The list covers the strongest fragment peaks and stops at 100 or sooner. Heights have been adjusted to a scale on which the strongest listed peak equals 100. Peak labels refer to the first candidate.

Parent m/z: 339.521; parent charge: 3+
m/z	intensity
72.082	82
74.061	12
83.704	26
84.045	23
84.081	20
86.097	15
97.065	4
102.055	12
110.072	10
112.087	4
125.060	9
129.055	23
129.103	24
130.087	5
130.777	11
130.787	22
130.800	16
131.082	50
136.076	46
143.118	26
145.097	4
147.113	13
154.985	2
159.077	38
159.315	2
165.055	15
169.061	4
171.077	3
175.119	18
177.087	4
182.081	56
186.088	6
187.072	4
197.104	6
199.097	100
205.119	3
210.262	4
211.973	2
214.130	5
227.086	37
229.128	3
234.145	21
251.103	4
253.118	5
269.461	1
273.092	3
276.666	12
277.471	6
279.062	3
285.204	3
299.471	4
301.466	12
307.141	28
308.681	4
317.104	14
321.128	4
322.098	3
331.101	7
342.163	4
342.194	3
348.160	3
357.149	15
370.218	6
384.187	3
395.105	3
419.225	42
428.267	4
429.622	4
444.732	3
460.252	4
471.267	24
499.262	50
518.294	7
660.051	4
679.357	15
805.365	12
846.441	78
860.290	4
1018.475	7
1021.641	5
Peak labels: 147.113 [y1 +K], 74.061 [y1++], 234.145 [y2 +S], 419.225 [y4 +GQ], 518.294 [y5 +V], 214.130 [b2 +GR], 370.218 [b4 +VG], 499.262 [b5 +E], 129.103 [y1-H2O], 130.087 [y1-NH3], 471.267 [y9-H2O++], 197.104 [b2-NH3], 285.204 [a3], 72.082 [Imm-V], 84.045 [Imm-E-H2O], 84.081 [Imm-K-NH3], 102.055 [Imm-E], 112.087 [Imm-R-NH3]
Peptide: GRVGEVGQSK, secure, 99%
PTMs: none
Molecular formula: C41H73N15O15
Matched intensity: 30%
Cleavages seen: 6 of 9
Source protein: Protein mono-ADP-ribosyltransferase PARP3 (PARP3, Q9Y6F1)
Taxon: Homo sapiens
Residues whose order the peaks leave open: G1-R2, V3-G4, G7-Q8

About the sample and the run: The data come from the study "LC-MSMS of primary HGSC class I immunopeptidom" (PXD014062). Species of origin: Homo sapiens. Experimental condition: material: ovarian tumor tissue; clinical group: high-grade serous ovarian carcinoma; extract: MHC class I immunoprecipitated peptides (W6/32). A protease was not used on the sample before the peptides were measured. Spectrometer: Q Exactive HF.